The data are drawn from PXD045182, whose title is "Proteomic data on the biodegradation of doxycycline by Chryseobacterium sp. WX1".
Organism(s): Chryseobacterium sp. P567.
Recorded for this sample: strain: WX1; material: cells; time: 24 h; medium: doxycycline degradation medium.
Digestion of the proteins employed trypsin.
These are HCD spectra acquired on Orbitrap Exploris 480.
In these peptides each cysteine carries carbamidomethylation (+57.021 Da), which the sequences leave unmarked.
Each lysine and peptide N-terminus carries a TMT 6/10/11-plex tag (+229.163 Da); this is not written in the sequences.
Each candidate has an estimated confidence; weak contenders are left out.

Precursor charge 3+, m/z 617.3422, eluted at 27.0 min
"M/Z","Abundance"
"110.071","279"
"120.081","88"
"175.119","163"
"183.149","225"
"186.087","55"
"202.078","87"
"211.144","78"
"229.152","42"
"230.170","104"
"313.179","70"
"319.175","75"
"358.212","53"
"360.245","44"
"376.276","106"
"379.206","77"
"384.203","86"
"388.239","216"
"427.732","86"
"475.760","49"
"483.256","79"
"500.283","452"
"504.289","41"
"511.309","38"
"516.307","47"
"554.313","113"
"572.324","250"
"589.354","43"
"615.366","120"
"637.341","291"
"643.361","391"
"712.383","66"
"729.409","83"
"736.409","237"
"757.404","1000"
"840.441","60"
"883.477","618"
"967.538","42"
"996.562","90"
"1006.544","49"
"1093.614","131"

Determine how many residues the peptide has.
The peptide has 15 residues.

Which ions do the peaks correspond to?
110.071 → H immonium
120.081 → F immonium
175.119 → y1+
183.149 → int(PI-CO)
186.087 → int(AN)
211.144 → int(PI)
230.170 → whole tag
319.175 → y5++
358.212 → int(PIF)
360.245 → a2+
384.203 → int(FVH)
388.239 → b2+
483.256 → y4-NH3+
500.283 → y4+
554.313 → b4-H2O+
572.324 → b4+
615.366 → a5+
637.341 → y5+
643.361 → b5+
729.409 → a6+
736.409 → y6+
757.404 → b6+
883.477 → y7+
967.538 → b8+
996.562 → y8+
1093.614 → y9+

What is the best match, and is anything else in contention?
GTPSANPIFVHPVER
Chance of being right: 0.99

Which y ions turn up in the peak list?
y1, y4, y5, y6, y7, y8 and y9.

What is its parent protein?
Aminopeptidase P family protein (EU348_03315, A0A411DIP1, Chryseobacterium indologenes), residues 150 to 164.